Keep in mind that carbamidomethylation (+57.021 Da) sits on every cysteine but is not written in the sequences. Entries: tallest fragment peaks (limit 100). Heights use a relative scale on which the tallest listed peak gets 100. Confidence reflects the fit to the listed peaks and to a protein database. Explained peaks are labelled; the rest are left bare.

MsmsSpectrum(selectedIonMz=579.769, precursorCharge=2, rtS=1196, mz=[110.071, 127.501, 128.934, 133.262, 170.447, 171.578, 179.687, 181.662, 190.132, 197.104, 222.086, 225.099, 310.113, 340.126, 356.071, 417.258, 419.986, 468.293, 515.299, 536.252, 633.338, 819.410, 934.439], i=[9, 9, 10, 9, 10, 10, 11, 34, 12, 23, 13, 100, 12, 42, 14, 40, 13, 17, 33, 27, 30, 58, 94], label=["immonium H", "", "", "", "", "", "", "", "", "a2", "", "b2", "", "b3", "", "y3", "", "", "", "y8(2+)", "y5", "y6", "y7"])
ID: SHDWTDNRK
Certainty: 99%
Lower-ranked matches: none in contention
Modifications: none; Formula: C48H71N17O17; Backbone bonds with an ion: 5 of 8; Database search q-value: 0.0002; Neutral mass: 1157.523 Da

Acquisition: The sample analysed here came from Mycobacterium tuberculosis H37Rv. The proteins had been digested by trypsin. Tandem mass spectra were obtained on Orbitrap Eclipse.